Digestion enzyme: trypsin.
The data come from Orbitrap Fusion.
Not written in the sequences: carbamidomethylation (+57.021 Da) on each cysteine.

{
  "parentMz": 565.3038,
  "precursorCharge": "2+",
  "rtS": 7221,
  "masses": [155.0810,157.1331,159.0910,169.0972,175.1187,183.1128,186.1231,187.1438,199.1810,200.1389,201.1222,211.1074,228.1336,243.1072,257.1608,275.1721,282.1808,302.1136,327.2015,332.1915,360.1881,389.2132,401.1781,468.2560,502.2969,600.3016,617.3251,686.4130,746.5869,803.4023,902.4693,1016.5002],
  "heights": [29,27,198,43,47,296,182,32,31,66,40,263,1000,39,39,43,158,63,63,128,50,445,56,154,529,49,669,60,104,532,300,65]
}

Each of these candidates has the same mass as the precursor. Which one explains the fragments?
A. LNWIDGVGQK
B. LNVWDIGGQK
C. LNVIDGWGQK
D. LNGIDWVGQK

B, LNVWDIGGQK.

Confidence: 0.99
Fragment assignments:
y2 275.1721
y3 332.1915
y4 389.2132
y5 502.2969
y6 617.3251
y7 803.4023
y8 902.4693
b2 228.1336
b3 327.2015
y2-H2O 257.1608
y6-NH3 600.3016
b2-NH3 211.1074
a2 200.1389
GGQ internal 243.1072
WD internal 302.1136
VWD internal 401.1781
Imm-W 159.0910